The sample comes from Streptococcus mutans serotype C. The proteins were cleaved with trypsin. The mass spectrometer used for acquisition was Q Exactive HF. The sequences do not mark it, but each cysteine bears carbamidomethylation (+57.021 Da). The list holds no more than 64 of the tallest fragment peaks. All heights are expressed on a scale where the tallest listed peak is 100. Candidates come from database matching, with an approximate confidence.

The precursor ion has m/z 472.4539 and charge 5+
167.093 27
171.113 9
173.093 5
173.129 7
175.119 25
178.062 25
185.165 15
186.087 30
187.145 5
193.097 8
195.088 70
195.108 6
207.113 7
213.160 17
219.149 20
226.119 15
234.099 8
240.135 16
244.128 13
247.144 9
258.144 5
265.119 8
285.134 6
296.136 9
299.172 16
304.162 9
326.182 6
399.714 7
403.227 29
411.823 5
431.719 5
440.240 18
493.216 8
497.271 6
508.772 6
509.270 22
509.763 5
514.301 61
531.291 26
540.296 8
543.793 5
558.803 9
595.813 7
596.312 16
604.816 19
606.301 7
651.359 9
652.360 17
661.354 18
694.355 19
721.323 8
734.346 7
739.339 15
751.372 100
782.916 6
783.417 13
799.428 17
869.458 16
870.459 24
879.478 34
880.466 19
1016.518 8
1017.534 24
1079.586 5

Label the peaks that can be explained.
ion	m/z
y1	175.119
y2	304.162
y3	403.227
y4	531.291
y5	694.355
y6	751.372
y7	879.478
y7++	440.240
y9	1079.586
y9++	540.296
y10++	604.816
y11++	661.354
y13++	782.916
b2	171.113
y6-NH3	734.346
y7-NH3++	431.719
y10-H2O++	595.813
y10-NH3++	596.312
y11-H2O++	652.360
int(GHT)	296.136

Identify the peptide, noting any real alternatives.
GLGHTGGTLDKLESIKGYQVER (high)
Probable second peptide in the scan: NAIVFAFHPAAQK (3+), giving b2 186.087, b3 299.172, y5 514.301, y6 651.359, y8 869.458